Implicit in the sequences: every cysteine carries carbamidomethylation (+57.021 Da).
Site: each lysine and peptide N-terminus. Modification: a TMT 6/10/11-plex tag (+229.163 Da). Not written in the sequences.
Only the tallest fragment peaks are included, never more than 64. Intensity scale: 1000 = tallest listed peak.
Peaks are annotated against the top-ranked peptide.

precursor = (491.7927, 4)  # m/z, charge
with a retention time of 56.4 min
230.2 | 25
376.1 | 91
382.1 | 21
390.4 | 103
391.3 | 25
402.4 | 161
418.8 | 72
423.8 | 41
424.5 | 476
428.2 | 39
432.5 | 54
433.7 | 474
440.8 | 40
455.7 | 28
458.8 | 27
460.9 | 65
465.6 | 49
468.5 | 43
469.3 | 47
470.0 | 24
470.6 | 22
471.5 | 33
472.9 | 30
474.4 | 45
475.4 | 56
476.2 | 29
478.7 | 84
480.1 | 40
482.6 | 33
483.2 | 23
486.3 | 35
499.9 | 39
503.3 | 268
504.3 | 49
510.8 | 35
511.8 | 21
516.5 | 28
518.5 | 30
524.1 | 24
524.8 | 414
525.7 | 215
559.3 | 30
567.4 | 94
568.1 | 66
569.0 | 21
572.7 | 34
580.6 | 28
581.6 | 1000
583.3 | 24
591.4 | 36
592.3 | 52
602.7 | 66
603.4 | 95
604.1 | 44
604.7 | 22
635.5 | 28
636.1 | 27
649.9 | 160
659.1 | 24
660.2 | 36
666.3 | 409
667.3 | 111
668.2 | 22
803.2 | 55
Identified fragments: 376.1 -> b2++ | 390.4 -> y3 | 391.3 -> y3 M+1 | 402.4 -> y6++ | 433.7 -> b7+++ | 503.3 -> y4 | 504.3 -> y4 M+1 | 524.8 -> b5++ | 581.6 -> b6++ | 649.9 -> b7++ | 666.3 -> y5 | 667.3 -> y5 M+1
Shortlist:
1) KYLGQLHYLQSR	99%
Monoisotopic mass: 1963.1409 Da
Explained intensity: 55%
Source protein: Tyrosine-protein phosphatase non-receptor type 23 (PTPN23, Q9H3S7)
Taxon: Homo sapiens

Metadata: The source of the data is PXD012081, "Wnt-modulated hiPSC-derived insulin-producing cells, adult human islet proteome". Species sampled: Homo sapiens. Sample conditions: run type: fraction series; material: hiPSC-derived pancreatic endocrine cells and adult pancreatic islets (mixed in TMT pool); extract: basic pH reversed-phase peptide fraction. For digestion, trypsin was used. Fragmentation by CID; spectra measured on Orbitrap Fusion. The fragment scans are low resolution (about ±0.5 m/z).